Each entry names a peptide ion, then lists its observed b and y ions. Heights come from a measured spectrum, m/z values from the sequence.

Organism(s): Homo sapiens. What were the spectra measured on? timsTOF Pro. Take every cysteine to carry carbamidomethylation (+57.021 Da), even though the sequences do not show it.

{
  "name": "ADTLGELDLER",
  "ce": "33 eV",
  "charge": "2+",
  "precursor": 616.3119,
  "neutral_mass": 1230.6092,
  "productMz": [288.119, 304.162, 417.246, 458.225, 532.273, 645.357, 700.351, 774.399, 831.421, 928.462, 944.505, 1045.552, 1160.579],
  "int": [20, 14, 42, 21, 61, 38, 20, 30, 100, 15, 22, 18, 21],
  "ann": ["b3+", "y2+", "y3+", "b5+", "y4+", "y5+", "b7+", "y6+", "y7+", "b9+", "y8+", "y9+", "y10+"]
}

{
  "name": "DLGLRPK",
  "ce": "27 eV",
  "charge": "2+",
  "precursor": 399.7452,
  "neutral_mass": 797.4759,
  "productMz": [399.224, 400.267, 513.351, 555.325, 570.372, 683.456],
  "int": [11, 11, 15, 12, 100, 10],
  "ann": ["b4+", "y3+", "y4+", "b5+", "y5+", "y6+"]
}

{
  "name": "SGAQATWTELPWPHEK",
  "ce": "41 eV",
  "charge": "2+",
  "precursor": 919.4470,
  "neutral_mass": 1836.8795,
  "productMz": [276.155, 344.156, 413.214, 415.194, 510.267, 516.241, 696.346, 702.321, 793.399, 803.368, 906.483, 932.411, 1035.526, 1045.495, 1136.573, 1142.548, 1322.653, 1328.627, 1423.700, 1425.680, 1494.738],
  "int": [35, 29, 18, 24, 100, 23, 41, 24, 81, 19, 62, 29, 36, 41, 35, 19, 29, 22, 21, 4, 19],
  "ann": ["y2+", "b4+", "y3+", "b5+", "y4+", "b6+", "y5+", "b7+", "y6+", "b8+", "y7+", "b9+", "y8+", "b10+", "y9+", "b11+", "y10+", "b12+", "y11+", "b13+", "y12+"]
}

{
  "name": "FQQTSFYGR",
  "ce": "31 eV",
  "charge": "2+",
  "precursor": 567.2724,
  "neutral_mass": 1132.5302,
  "productMz": [395.204, 542.272, 629.304, 730.352, 858.410, 986.469],
  "int": [79, 88, 100, 86, 96, 88],
  "ann": ["y3+", "y4+", "y5+", "y6+", "y7+", "y8+"]
}

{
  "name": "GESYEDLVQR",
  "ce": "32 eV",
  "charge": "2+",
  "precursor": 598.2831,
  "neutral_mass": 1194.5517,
  "productMz": [274.103, 402.246, 515.330, 566.209, 630.357, 681.236, 759.400, 794.320, 922.463, 1009.495],
  "int": [69, 54, 23, 77, 68, 64, 100, 67, 67, 59],
  "ann": ["b3+", "y3+", "y4+", "b5+", "y5+", "b6+", "y6+", "b7+", "y7+", "y8+"]
}

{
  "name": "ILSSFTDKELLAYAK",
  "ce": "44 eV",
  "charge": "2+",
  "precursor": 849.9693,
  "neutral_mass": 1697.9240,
  "productMz": [218.150, 314.207, 381.213, 452.250, 678.419, 764.383, 807.461, 935.556, 1021.520, 1050.583, 1134.604, 1151.631, 1298.699, 1472.763],
  "int": [41, 71, 75, 37, 30, 100, 36, 30, 24, 44, 31, 55, 49, 49],
  "ann": ["y2+", "b3+", "y3+", "y4+", "y6+", "b7+", "y7+", "y8+", "b9+", "y9+", "b10+", "y10+", "y11+", "y13+"]
}